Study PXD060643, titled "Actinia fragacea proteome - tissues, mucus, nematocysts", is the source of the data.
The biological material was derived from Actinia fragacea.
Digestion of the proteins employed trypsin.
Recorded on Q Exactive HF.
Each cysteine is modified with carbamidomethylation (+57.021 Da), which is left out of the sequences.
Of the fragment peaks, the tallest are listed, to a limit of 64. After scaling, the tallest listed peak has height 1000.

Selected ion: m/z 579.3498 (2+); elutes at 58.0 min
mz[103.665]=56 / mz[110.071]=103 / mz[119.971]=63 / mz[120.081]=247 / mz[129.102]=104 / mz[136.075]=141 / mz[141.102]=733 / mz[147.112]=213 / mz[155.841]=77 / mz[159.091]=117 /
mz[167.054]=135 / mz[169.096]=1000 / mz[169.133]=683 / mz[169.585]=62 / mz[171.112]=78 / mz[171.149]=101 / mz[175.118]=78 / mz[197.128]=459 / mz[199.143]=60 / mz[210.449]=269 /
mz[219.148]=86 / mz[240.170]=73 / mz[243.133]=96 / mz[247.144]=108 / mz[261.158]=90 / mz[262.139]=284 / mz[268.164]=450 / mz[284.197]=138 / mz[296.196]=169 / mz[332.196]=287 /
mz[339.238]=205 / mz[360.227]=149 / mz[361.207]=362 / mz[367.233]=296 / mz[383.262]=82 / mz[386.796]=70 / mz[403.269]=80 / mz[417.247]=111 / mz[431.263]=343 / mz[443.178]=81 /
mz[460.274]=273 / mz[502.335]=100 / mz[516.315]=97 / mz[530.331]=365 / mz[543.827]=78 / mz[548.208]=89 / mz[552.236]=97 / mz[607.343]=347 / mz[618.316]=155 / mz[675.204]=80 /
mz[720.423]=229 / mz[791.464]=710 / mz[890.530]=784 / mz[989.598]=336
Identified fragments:
147.112  y1
262.139  y2
361.207  y3
460.274  y4
607.343  y5
720.423  y6
791.464  y7
890.530  y8
989.598  y9
543.827  y10++
169.096  b2
268.164  b3
367.233  b4
129.102  y1-H2O
141.102  a2
240.170  a3
339.238  a4
169.133  internal PV-CO
171.112  internal VA
171.149  internal VV-CO
197.128  internal PV
199.143  internal VV
219.148  internal FV-CO
247.144  internal FV
261.158  internal IF
284.197  internal VAI
296.196  internal PVV
332.196  internal AIF
360.227  internal IFV
383.262  internal VVAI
431.263  internal VAIF
120.081  immonium F
Ranked matches:
1. APVVAIFVVDK	near certain, 99%
Elemental formula: C56H92N12O14
Calculated monoisotopic mass: 1156.6856 Da
Error: -0.5 ppm
Explained intensity: 79%
Bond coverage: 10 of 10
Protein: Lethal(2) giant larvae protein homolog 1-like isoform X1 (LOC116296285, A0A6P8I5D4)